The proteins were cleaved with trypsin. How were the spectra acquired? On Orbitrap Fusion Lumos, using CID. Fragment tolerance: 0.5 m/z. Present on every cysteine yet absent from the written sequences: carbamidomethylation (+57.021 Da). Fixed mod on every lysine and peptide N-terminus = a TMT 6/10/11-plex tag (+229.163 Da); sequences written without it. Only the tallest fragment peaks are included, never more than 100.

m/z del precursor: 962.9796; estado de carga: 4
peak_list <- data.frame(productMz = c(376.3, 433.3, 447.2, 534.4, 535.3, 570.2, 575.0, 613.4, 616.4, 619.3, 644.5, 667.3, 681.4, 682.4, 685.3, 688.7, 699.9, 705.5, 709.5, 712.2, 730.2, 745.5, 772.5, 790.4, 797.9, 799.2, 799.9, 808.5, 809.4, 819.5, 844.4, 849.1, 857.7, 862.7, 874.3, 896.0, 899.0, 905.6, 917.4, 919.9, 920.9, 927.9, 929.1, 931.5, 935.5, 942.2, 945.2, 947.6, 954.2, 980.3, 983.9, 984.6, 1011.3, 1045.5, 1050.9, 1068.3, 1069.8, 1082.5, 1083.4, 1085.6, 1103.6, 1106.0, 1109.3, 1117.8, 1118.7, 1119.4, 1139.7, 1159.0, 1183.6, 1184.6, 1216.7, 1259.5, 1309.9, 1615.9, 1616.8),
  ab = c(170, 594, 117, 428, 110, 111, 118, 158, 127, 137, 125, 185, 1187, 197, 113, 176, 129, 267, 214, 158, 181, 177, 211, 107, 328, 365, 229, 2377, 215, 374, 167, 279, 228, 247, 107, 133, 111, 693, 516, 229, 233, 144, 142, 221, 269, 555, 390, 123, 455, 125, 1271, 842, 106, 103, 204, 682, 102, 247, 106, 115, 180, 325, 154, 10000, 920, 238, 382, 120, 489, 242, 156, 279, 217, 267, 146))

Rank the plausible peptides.
EAEYEESVAKEDQPAVPGETQGDSYFTGK (firm)

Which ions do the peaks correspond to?
433.3,y2
534.4,y3
681.4,y4
931.5,y6
1615.9,y13
808.5,y13²⁺
942.2,y16²⁺
797.9,b10²⁺
862.7,b11²⁺
919.9,b12²⁺
983.9,b13²⁺
1068.3,b15²⁺
1117.8,b16²⁺
1259.5,b19²⁺
1309.9,b20²⁺
849.1,y14-H2O²⁺
535.3,y3+i
682.4,y4+i
1616.8,y13+i

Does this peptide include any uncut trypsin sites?
Number missed: 1, directly after K10.

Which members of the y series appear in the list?
y2, y3, y4, y6, y13 and y16.

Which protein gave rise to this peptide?
WD repeat-containing protein 3 (WDR3, Q9UNX4), residues 720 to 748.